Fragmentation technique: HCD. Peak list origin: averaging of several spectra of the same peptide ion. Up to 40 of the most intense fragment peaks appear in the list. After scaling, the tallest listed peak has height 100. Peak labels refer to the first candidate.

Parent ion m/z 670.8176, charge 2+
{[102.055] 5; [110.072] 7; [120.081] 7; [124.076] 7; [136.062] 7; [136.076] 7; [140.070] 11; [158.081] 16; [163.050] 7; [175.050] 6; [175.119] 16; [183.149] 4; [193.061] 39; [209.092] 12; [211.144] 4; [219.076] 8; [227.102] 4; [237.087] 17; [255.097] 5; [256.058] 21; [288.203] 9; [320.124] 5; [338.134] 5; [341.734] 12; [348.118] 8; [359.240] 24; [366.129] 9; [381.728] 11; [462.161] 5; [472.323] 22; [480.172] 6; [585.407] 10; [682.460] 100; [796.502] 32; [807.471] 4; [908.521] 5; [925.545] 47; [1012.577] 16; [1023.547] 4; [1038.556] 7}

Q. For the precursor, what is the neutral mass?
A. 1339.621 Da [(m/z − 1.00728) × 2].

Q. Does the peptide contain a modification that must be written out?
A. Yes, the peptide carries oxidation on M1 and phosphorylation on T2.

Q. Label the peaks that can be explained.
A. y1 175.119, y2 288.203, y3 359.240, y4 472.323, y5 585.407, y6 682.460, y6++ 341.734, y7 796.502, y8 925.545, y9 1012.577, y8-NH3 908.521, internal-PL-CO 183.149, internal-PL 211.144, Imm-E 102.055

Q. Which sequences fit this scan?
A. M[Oxidation]T[Phospho]SENPLLALR [98%]

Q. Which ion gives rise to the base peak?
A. You are looking at y6 at m/z 682.460, which corresponds to the last 6 residues (PLLALR), charge 1+.

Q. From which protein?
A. Bifunctional chorismate mutase/prephenate dehydratase (pheA, P0A9J8), residues 1 to 11.

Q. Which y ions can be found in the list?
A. y1, y2, y3, y4, y5, y6, y7, y8 and y9.

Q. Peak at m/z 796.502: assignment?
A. mz=796.502; ion=y7; description=the last 7 residues (NPLLALR), charge 1+